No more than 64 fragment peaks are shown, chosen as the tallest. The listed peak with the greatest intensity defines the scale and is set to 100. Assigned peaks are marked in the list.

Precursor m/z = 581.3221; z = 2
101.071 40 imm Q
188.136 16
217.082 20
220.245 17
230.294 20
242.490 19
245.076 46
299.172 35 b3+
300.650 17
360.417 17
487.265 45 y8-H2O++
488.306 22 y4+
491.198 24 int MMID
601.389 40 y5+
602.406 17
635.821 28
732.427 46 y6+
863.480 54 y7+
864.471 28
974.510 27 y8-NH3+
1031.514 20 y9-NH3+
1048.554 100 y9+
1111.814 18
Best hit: IGQMMIDILK - 0.99
Modified residues: none
Molecular formula: C51H92N12O14S2
Precursor mass error: -0.1 ppm
Matched intensity: 63%
Bonds covered: 5 of 9
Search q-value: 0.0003
Source protein: 2-hydroxyacid dehydrogenase (CPZ25_006790, A0A4P9C8S8)
Protein positions: 155-164
Protein's organism: Eubacterium maltosivorans
Observed mass: 1160.630 Da
Residues the ladder does not order: G2-Q3, D7-K10

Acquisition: Sample species: Eubacterium maltosivorans. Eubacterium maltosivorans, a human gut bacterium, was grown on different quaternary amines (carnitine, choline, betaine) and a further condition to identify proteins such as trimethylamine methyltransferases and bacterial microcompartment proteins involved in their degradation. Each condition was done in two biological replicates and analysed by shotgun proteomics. Sample details: material: cells; medium: basal medium with 2.5 g/L peptone and 2.5 g/L yeast extract; treatment: carnitine; dose: 20 mM; time: late exponential phase. The enzyme used for digestion was trypsin. Peptides were fragmented with HCD and the spectra were recorded on Orbitrap Exploris 480.